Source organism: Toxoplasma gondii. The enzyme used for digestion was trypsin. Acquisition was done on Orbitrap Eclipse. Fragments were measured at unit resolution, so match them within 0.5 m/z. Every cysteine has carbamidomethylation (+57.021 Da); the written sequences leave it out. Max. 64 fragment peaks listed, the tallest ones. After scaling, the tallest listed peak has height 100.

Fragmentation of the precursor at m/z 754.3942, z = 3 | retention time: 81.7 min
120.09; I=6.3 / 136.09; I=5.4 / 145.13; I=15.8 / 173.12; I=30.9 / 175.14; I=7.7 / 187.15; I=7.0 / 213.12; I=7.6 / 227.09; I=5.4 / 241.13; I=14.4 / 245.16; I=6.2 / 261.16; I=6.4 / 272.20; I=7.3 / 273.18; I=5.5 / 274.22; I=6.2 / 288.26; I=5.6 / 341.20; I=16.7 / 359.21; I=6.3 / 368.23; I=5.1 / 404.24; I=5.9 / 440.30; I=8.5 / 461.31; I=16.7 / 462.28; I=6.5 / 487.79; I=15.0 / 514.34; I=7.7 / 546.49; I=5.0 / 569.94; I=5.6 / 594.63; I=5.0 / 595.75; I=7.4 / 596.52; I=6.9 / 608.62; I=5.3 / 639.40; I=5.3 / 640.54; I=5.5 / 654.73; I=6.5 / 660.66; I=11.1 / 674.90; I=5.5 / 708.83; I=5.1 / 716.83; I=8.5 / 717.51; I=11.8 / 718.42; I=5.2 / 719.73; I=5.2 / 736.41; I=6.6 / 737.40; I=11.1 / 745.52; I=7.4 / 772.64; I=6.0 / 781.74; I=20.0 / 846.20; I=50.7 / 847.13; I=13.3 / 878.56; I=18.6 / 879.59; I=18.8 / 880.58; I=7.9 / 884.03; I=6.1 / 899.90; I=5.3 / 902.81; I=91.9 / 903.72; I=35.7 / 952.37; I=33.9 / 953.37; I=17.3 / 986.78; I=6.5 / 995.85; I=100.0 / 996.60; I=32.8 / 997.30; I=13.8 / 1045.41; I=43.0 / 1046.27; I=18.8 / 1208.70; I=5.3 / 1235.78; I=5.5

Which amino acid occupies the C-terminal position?
Arginine, i.e. R.

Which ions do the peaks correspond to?
a2 (145.13); b2 (173.12); y1 (175.14); b3 (272.20); y2 (288.26); b4-H2O (341.20); b4 (359.21); b5-H2O (440.30); y8 2+ (487.79); y10 2+ (595.75); y11 2+ (660.66); y12 2+ (716.83); y13 2+ (781.74); y14 2+ (846.20); b16 2+ (879.59); y15 2+ (902.81); y16 2+ (952.37); y17 2+ (995.85); y18 2+ (1045.41)

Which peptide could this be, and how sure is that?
{"TAVSVLEELETDNRVTSELR": "99%"}

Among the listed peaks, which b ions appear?
b2, b3, b4 and b16.

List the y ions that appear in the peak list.
y1, y2, y8, y10, y11, y12, y13, y14, y15, y16, y17 and y18.

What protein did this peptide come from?
Bifunctional protein FolC subfamily protein (TGME49_271350, S8F4S9), residues 411 to 430.